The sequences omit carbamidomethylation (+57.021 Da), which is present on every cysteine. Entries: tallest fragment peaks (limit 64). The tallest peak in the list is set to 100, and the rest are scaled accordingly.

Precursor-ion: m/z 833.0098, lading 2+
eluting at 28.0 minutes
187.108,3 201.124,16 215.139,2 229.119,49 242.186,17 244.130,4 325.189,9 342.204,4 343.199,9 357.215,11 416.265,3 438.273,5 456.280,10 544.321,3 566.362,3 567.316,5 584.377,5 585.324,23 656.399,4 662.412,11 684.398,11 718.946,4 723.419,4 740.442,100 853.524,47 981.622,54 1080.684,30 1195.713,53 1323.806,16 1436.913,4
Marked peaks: 416.27 [y3+ +LQR]; 544.32 [y4+ +Q]; 740.44 [y6+ +PV]; 853.52 [y7+ +L]; 981.62 [y8+ +K]; 1080.68 [y9+ +V]; 1195.71 [y10+ +D]; 1323.81 [y11+ +K]; 662.41 [y11++]; 1436.91 [y12+ +I]; 718.95 [y12++]; 229.12 [b2+ +VE]; 342.20 [b3+ +I]; 585.32 [b5+ +KD]; 684.40 [b6+ +V]; 723.42 [y6-NH3+]; 567.32 [b5-H2O+]; 201.12 [a2+]; 656.40 [a6+]; 242.19 [internal IK]; 244.13 [internal KD]; 325.19 [internal PVQ]; 343.20 [internal KDV]; 357.22 [internal IKD]; 438.27 [internal LPVQ]; 456.28 [internal IKDV]
Possible identities:
1. VEIKDVKLPVQLQR (confidence 99%)
Formula: C75H133N21O21
Intensity explained: 98%
Protein's organism: Homo sapiens
Precursor neutral mass: 1664.005 Da
Residues whose order the peaks leave open: V1-E2, P9-V10, L12-R14

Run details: The analysed material came from Homo sapiens. Sample conditions: strain: HUDEP-2. For digestion, trypsin was used. Setup: Q Exactive, HCD.